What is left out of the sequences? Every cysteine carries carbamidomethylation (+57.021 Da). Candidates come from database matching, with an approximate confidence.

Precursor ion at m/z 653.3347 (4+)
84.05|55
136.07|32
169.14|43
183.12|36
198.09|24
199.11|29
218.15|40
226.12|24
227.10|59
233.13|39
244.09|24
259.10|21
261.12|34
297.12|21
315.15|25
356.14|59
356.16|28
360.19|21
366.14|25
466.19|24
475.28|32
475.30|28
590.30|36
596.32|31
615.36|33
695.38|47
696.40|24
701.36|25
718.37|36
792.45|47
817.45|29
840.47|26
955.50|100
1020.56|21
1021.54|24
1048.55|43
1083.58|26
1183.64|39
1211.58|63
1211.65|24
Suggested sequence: YPVVRPQDQQPEEVQVQDASVAK
P(correct): 90%
Modifications: none
Share of listed intensity explained: 28%
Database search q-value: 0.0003
Order not shown by the fragments: Y1-P2, V4-R5, P6-Q7, Q9-Q15, Q17-K23
Fragment annotation: 136.07 is immonium Y, 233.13 is a(2), 261.12 is b(2), 360.19 is b(3), 615.36 is b(5), 695.38 is b(6)-NH3, 718.37 is y(7), 817.45 is y(8), 840.47 is b(7), 955.50 is b(8)

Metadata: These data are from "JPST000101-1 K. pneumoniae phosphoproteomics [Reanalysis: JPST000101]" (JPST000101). Sample from Klebsiella pneumoniae. Recorded for this sample: extract: phosphopeptide enrichment. Digestion: trypsin. Instrument: TripleTOF 5600.